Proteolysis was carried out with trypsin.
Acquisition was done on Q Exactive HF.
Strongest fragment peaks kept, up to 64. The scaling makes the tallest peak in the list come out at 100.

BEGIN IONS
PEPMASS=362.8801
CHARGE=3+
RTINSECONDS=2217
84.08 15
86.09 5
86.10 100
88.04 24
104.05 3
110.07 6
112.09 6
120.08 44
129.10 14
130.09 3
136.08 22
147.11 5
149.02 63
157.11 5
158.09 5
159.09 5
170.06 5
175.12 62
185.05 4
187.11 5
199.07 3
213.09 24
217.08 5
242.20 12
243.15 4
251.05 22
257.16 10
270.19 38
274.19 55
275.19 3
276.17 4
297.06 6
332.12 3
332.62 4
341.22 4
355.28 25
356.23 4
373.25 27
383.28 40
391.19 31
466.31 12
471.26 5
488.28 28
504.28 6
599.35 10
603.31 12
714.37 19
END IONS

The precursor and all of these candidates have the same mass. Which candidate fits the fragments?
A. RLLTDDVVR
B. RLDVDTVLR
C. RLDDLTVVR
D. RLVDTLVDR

Best fit: A

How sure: 99%
Interpreted peaks: {"Imm-L/I": 86.10, "Imm-D": 88.04, "Imm-R-17": 112.09, "y1-18": 157.11, "y1-17": 158.09, "y1": 175.12, "int(TD-18)": 199.07, "int(TD)": 217.08, "a2": 242.20, "y2-17": 257.16, "b2": 270.19, "y2": 274.19, "a3": 355.28, "y3-17": 356.23, "y3": 373.25, "b3": 383.28, "b4-18": 466.31, "y4-17": 471.26, "y4": 488.28, "b5": 599.35, "y5": 603.31, "b6": 714.37}